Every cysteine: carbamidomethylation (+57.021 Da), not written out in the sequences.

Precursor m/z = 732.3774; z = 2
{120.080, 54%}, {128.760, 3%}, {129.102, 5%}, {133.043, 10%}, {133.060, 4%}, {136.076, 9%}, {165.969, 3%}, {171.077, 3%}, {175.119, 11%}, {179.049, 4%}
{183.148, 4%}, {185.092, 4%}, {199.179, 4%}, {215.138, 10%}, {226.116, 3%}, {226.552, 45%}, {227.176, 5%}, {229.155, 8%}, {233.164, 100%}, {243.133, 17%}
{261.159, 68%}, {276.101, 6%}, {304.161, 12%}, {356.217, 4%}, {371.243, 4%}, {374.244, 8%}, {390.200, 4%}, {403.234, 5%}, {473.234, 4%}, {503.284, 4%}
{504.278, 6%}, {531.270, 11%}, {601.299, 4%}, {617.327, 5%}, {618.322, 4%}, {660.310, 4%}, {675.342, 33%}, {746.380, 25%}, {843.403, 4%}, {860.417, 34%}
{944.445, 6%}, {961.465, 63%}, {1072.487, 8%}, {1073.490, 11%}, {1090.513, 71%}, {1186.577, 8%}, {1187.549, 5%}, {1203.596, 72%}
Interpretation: FIIETNAGNTVRE
Posterior probability: 99%
Chemical formula: C63H102N18O22; Calculated mass: 1462.7416 Da; Backbone bonds with an ion: 10 of 12; Protein: Peptide ABC transporter substrate-binding protein (CBS1_06675, A0ABX5QSF3); Location: 409-421; Species: Fervidobacterium changbaicum; Observed mass: 1462.740 Da; Cleavage: one end was not made by the enzyme; Residues whose order the peaks leave open: F1-I2, R12-E13
Peak identities:
  120.08 Imm-F
  199.18 internal-II-CO
  215.14 internal-IE-CO
  227.18 internal-II
  233.16 a2
  243.13 internal-IE
  261.16 b2
  304.16 y2
  356.22 internal-IIE
  374.24 b3
  403.23 y3
  503.28 b4
  504.28 y4
  601.30 y5-NH3
  618.32 y5
  675.34 y6
  746.38 y7
  843.40 y8-NH3
  860.42 y8
  944.45 y9-NH3
  961.47 y9
  1073.49 y10-NH3
  1090.51 y10
  1186.58 y11-NH3
  1203.60 y11

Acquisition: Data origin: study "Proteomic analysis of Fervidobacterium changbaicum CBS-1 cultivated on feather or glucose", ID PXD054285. Sample from Fervidobacterium changbaicum. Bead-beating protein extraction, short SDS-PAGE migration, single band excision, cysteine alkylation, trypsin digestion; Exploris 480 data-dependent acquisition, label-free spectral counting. The sample: strain: CBS-1; genome: CP026721. Protein cleavage by trypsin. The instrument was Orbitrap Exploris 480.